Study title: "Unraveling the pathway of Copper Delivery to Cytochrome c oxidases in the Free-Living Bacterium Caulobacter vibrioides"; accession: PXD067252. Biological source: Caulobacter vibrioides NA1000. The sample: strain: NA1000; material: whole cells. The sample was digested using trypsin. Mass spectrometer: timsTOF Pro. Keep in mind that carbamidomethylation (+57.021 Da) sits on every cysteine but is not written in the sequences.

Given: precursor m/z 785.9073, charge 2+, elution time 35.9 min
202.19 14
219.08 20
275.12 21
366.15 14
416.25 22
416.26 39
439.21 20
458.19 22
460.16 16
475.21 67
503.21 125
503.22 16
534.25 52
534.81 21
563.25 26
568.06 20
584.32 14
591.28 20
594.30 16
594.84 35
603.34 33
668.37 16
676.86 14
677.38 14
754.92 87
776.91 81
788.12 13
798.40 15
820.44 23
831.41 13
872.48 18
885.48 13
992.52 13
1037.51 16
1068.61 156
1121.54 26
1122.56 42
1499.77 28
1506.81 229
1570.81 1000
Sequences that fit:
* AM[Oxidation]FHPVVEIDGIAR	99%
Mods: oxidation on M2; Backbone bonds with an ion: 7 of 13; Protein: NAD-specific glutamate dehydrogenase GdhZ (gdhZ, A0A0H3C571); Residues: 118-131; Species: Caulobacter vibrioides; Order not fixed by the main ion series: P5-V6, E8-D10, G11-R14
What each peak is:
1570.81,prec
1068.61,y10
503.21,b4
776.91,prec-H2O^2+
475.21,a4
416.26,y4
603.34,y11^2+
1499.77,y13
534.81,y10^2+
219.08,b2
439.21,b4-CH4SO
872.48,y8
798.40,b7
366.15,b3
676.86,y12^2+